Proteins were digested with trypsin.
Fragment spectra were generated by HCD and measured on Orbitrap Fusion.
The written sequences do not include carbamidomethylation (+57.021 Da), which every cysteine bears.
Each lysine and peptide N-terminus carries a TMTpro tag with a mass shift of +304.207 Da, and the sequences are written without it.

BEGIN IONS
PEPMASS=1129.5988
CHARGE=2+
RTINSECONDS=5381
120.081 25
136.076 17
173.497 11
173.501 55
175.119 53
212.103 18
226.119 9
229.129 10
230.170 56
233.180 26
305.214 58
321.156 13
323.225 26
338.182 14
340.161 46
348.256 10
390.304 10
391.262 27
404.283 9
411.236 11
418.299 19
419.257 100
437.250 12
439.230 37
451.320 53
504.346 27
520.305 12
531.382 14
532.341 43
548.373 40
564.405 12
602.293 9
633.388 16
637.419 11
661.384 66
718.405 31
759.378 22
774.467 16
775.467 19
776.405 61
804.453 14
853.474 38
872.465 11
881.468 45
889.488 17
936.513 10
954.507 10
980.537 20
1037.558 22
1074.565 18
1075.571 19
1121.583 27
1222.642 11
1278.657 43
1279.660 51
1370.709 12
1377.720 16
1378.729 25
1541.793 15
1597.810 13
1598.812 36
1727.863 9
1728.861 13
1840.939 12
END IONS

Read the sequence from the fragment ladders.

The precursor at m/z 1129.5988, charge 2+, has a neutral mass of 2257.183 Da.

y series, C-terminal residue first, counted from water plus a proton (19.018):
y1 175.119: +156.101 = R
y2 338.182: +163.063 = Y
y3 437.250: +99.068 = V
y 776.405: +339.155 = a gap, left open
y 889.488: +113.083 = L/I
y 1074.565: +185.077 = a gap that could be A + N, or G + Q
y 1278.657: +204.092 = a gap that could be F + G
y 1377.720: +99.063 = V
y 1597.810: +220.090 = a gap that could be G + Y
From the last y ion up to MH+: 660.38 = a gap, left open

b ions in order from the N-terminus, measured from a proton (1.007):
b1 419.257: +418.250 = N with the terminal +304.21
b2 532.341: +113.084 = L/I
b3 661.384: +129.043 = E
b4 718.405: +57.021 = G
b5 881.468: +163.063 = Y
b6 980.537: +99.069 = V
b7 1037.558: +57.021 = G

Between the cleavages of b 1037.558 and y 1074.565, by the precursor mass: 147.07 = F

Together the steps give NLEGYVGF[gap 185.077]L[gap 339.155]VYR, with each open stretch written as its mass. Each L may be isoleucine.

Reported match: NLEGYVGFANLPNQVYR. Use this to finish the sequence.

185.077 Da is AN, whose residues add up to 185.080.
339.155 Da is PNQ, whose residues add up to 339.154.
Peptide mass: 2257.182 Da (calculated).

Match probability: 99%
Ions assigned:
mz,ion
120.081,immonium F
136.076,immonium Y
175.119,y1
212.103,int. PN
305.214,whole tag
321.156,y2-NH3
338.182,y2
340.161,int. PNQ
391.262,a1
419.257,b1
437.250,y3
439.230,int. NLPN
504.346,a2
532.341,b2
602.293,int. PNQVY
633.388,a3
661.384,b3
718.405,b4
759.378,y6-NH3
776.405,y6
853.474,a5
872.465,y7-NH3
881.468,b5
889.488,y7
980.537,b6
1037.558,b7
1074.565,y9
1075.571,y9 isotope
1278.657,y11
1279.660,y11 isotope
1377.720,y12
1378.729,y12 isotope
1597.810,y14